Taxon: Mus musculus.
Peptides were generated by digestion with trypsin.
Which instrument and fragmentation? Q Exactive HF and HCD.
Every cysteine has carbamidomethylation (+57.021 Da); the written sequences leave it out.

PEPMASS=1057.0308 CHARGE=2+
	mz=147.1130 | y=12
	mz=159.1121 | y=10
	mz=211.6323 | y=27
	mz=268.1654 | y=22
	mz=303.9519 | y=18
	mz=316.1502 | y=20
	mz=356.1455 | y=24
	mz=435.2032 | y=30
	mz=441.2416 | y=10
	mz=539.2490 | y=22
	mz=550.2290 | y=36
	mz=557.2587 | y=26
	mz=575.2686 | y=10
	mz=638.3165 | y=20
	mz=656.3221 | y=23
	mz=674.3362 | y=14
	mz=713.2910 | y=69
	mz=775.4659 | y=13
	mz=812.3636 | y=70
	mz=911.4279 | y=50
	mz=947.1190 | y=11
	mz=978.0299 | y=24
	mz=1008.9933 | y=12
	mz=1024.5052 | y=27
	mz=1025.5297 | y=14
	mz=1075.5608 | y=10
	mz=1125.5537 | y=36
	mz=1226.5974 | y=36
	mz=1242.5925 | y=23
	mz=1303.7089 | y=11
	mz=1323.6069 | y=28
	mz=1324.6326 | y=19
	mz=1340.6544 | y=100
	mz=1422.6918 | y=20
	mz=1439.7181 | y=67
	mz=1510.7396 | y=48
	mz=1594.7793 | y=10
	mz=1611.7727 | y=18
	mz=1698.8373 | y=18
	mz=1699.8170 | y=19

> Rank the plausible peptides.
VSVESTAVNTTLVVYDCQK (99%)

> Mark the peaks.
{"y1+": 147.1130, "y3+": 435.2032, "y4+": 550.2290, "y5+": 713.2910, "y6+": 812.3636, "y7+": 911.4279, "y8+": 1024.5052, "y9+": 1125.5537, "y10+": 1226.5974, "y11+": 1340.6544, "y12+": 1439.7181, "y13+": 1510.7396, "y14+": 1611.7727, "y15+": 1698.8373, "b7+": 674.3362, "y11-NH3+": 1323.6069, "y12-NH3+": 1422.6918, "y14-NH3+": 1594.7793, "b3-H2O+": 268.1654, "b7-H2O+": 656.3221, "a2+": 159.1121, "internal SVE": 316.1502}

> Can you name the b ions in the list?
b7.

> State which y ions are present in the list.
y1, y3, y4, y5, y6, y7, y8, y9, y10, y11, y12, y13, y14 and y15.